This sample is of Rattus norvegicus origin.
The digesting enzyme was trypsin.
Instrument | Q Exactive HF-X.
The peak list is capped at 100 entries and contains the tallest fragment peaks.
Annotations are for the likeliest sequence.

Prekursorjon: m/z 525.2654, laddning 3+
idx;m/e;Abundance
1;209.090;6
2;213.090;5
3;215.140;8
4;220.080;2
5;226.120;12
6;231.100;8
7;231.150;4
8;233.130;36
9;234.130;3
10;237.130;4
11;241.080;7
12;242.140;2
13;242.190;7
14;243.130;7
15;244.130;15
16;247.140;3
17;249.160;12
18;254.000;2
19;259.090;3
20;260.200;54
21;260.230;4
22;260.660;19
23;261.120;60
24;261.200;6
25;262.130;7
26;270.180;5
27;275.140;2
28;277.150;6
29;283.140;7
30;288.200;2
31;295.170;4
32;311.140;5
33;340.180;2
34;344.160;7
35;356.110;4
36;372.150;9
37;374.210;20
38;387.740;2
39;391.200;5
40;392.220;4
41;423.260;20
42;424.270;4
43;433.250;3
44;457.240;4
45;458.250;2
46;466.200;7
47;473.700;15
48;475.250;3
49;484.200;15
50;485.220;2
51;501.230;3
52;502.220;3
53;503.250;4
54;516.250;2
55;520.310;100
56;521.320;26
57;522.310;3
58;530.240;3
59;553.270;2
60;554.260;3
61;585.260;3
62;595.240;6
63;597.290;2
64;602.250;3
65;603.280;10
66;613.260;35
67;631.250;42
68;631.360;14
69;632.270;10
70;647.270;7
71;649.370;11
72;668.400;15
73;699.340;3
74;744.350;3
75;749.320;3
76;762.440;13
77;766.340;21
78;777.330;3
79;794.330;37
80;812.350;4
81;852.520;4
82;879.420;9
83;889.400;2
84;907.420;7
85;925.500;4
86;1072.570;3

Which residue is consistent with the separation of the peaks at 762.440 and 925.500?
The two peaks differ by 163.060; this matches tyrosine (Y), residue mass 163.063.

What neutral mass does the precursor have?
1572.774 Da, which is the difference m/z − 1.00728 multiplied by 3.

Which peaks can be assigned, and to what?
260.200 -> y2, 423.260 -> y3, 520.310 -> y4, 260.660 -> y4++, 762.440 -> y6, 925.500 -> y7, 1072.570 -> y8, 259.090 -> b2, 502.220 -> b4, 812.350 -> b6, 241.080 -> b2-H2O, 356.110 -> b3-H2O, 484.200 -> b4-H2O, 794.330 -> b6-H2O, 907.420 -> b7-H2O, 231.100 -> a2, 374.210 -> internal PYL, 391.200 -> internal DKF, 503.250 -> internal YLEP, 554.260 -> internal DKFY

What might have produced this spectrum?
* EEDKFYLEPYLK	secure, 99%

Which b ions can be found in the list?
b2, b4 and b6.

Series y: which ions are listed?
y2, y3, y4, y6, y7 and y8.